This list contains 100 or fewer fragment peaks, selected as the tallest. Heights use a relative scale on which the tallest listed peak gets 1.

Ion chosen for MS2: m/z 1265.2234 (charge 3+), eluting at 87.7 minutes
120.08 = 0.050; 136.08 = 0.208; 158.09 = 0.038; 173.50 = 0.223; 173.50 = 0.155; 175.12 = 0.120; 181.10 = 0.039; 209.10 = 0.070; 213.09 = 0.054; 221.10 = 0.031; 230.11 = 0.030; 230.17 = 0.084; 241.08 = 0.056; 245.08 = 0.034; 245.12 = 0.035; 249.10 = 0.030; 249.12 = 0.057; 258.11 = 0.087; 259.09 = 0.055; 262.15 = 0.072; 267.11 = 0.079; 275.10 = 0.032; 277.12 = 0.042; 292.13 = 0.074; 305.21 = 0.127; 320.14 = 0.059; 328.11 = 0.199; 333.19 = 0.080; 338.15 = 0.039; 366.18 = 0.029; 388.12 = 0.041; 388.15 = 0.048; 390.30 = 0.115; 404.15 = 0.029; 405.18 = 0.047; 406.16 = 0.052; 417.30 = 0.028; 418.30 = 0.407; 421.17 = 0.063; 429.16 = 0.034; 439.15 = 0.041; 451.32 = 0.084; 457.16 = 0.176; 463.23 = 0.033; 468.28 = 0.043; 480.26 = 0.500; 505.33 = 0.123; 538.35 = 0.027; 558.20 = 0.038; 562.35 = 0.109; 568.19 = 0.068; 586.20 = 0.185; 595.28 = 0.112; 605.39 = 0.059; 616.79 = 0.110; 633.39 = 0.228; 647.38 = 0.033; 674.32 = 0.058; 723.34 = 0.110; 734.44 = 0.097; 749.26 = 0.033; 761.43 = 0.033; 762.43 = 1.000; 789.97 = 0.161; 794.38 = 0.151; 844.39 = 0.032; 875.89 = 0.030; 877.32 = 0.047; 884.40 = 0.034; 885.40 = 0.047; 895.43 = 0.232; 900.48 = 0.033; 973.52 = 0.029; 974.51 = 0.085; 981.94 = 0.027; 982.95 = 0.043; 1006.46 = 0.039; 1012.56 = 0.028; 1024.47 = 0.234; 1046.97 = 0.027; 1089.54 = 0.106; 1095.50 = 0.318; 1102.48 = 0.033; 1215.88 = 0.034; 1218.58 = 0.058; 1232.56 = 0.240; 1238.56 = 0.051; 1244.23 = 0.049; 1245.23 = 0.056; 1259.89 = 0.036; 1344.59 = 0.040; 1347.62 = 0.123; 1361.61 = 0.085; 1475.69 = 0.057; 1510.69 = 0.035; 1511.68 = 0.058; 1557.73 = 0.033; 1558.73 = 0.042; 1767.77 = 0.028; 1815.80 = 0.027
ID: (tmtpro)-LSGAEPDDEEYQEFEEM(ox)LEHAETAQDFASR
P(correct): 0.99
Elemental formula: C155[13C]7H238N38[15N]2O63S; Monoisotopic mass: 3792.6546 Da; Mass error: -1.6 ppm; Share of listed intensity explained: 78%; Backbone bonds with an ion: 23 of 29
Peak identities: 175.12 (y1), 262.15 (y2), 333.19 (y3), 480.26 (y4), 595.28 (y5), 723.34 (y6), 794.38 (y7), 895.43 (y8), 1024.47 (y9), 1095.50 (y10), 1232.56 (y11), 616.79 (y11++), 1361.61 (y12), 875.89 (y15++), 418.30 (b1), 505.33 (b2), 562.35 (b3), 633.39 (b4), 762.43 (b5), 974.51 (b7), 1089.54 (b8), 1218.58 (b9), 1347.62 (b10), 1510.69 (b11), 158.09 (y1-NH3), 245.12 (y2-NH3), 463.23 (y4-NH3), 1006.46 (y9-H2O), 1557.73 (y14-CH4SO), 390.30 (a1), 605.39 (a4), 734.44 (a5), 209.10 (int HA), 213.09 (int PD), 230.11 (int QE-CO), 241.08 (int EE-H2O), 245.08 (int DE), 249.10 (int EH-H2O), 249.12 (int EF-CO), 258.11 (int QE), 259.09 (int EE), 267.11 (int EH), 277.12 (int EF), 292.13 (int YQ), 320.14 (int EHA-H2O), 328.11 (int PDD), 338.15 (int EHA), 388.15 (int EFE-H2O), 405.18 (int QEF), 406.16 (int EFE), 421.17 (int EYQ), 457.16 (int EPDD), 586.20 (int PDDEE), 749.26 (int PDDEEY), 120.08 (imm. F), 136.08 (imm. Y), 305.21 (tag ion), 1511.68 (b11 iso1), 1558.73 (y14-CH4SO iso1)

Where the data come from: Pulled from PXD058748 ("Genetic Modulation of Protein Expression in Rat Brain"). Sampled organism(s): Rattus norvegicus. Protease: trypsin. How were the spectra acquired? On Orbitrap Fusion, using HCD.